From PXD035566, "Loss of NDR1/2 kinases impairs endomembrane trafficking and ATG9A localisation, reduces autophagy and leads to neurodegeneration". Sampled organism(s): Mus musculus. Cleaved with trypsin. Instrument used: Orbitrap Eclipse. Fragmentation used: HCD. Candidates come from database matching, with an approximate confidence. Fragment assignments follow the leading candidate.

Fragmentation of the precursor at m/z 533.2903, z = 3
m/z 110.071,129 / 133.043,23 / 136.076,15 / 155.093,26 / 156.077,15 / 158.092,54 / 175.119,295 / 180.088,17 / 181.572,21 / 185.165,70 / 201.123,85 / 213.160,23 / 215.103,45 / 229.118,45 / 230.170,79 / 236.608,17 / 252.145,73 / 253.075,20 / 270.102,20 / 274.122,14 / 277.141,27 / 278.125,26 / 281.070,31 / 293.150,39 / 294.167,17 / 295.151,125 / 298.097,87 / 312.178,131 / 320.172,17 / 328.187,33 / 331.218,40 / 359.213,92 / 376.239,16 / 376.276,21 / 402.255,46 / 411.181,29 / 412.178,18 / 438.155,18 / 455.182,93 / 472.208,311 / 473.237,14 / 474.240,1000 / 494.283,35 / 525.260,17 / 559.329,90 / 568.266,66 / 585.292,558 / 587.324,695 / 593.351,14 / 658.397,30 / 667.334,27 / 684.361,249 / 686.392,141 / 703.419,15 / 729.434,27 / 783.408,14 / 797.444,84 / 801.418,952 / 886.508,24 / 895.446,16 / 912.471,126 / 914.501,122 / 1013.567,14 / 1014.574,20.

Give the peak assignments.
[(175.12, "y1 +R"), (312.18, "y2 +H"), (472.21, "y3 +C(+57.02)"), (236.61, "y3²⁺"), (585.29, "y4 +L"), (293.15, "y4²⁺"), (684.36, "y5 +V"), (797.44, "y6 +L"), (912.47, "y7 +D"), (359.21, "b1 +(+229.16)-E"), (474.24, "b2 +D"), (587.32, "b3 +L"), (686.39, "b4 +V"), (801.42, "b5 +D"), (914.50, "b6 +L"), (1013.57, "b7 +V"), (158.09, "y1-NH3"), (294.17, "y2-H2O"), (295.15, "y2-NH3"), (455.18, "y3-NH3"), (568.27, "y4-NH3"), (667.33, "y5-NH3"), (895.45, "y7-NH3"), (783.41, "b5-H2O"), (331.22, "a1"), (559.33, "a3"), (658.40, "a4"), (886.51, "a6"), (185.17, "int(LV-CO)"), (201.12, "int(DL-CO)"), (213.16, "int(LV)"), (215.10, "int(VD)"), (229.12, "int(DL)"), (270.10, "int(C(+57.02)H-CO)"), (274.12, "int(LC(+57.02))"), (298.10, "int(C(+57.02)H)"), (328.19, "int(DLV)"), (411.18, "int(LC(+57.02)H)"), (110.07, "imm H"), (133.04, "imm C(cam)"), (230.17, "whole tag")]

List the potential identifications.
1. (+229.16)-EDLVDLVLC(+57.02)HR, probability 0.99

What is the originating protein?
E3 ubiquitin-protein ligase RNF34 (Rnf34, Q99KR6), residues 141 to 151.

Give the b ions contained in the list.
b1, b2, b3, b4, b5, b6 and b7.

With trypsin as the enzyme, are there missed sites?
No missed sites.

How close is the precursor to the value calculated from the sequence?
From the calculated m/z, 533.2905, an error of -0.4 ppm follows.